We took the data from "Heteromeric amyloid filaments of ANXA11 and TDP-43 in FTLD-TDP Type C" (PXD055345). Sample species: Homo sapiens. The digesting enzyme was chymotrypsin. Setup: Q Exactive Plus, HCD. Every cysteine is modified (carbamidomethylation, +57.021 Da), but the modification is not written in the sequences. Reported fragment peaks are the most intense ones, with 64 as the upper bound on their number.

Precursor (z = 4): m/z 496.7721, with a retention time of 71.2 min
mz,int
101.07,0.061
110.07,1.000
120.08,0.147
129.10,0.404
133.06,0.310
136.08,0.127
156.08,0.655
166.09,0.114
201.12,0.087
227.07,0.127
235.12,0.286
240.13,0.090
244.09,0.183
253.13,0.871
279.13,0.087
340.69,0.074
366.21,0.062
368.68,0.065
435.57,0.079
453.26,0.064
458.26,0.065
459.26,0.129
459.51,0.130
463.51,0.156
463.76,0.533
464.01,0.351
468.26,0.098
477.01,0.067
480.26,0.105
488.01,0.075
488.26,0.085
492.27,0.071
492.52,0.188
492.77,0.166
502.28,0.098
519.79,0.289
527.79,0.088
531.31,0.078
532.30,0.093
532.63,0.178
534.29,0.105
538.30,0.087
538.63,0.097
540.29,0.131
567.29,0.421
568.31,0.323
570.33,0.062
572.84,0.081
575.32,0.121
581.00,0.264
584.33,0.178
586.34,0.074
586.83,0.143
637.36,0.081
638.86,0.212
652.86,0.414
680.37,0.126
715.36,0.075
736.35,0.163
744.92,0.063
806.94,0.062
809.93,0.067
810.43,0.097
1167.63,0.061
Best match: DQKQELGRVIHLSNLPH
Conf.: very high, 99%
Chemical formula: C86H142N28O26
Precursor mass error: -2.9 ppm
Intensity explained: 54%
Cleavages seen: 10 of 16
Protein match: Matrin-3 (MATR3, P43243)
Position in protein: 489-505
Precursor neutral mass: 1983.059 Da
Cleavage: one end was not made by the enzyme
Ions assigned: 101.07 -> immonium Q, 110.07 -> immonium H, 156.08 -> y1, 201.12 -> int. LS, 227.07 -> b2-NH3, 235.12 -> y2-H2O, 244.09 -> b2, 253.13 -> y2, 340.69 -> y6(2+), 366.21 -> y3, 435.57 -> b11(3+), 480.26 -> y4, 492.27 -> parent-H2O(4+), 492.52 -> parent-NH3(4+), 492.77 -> parent-NH3(4+) iso1, 502.28 -> b13(3+), 527.79 -> b9(2+), 538.30 -> y14(3+), 540.29 -> b14(3+), 567.29 -> y5, 575.32 -> b10-H2O(2+), 581.00 -> y15(3+), 584.33 -> b10(2+), 652.86 -> b11(2+), 680.37 -> y6, 806.94 -> y14(2+), 809.93 -> b14(2+), 810.43 -> b14(2+) iso1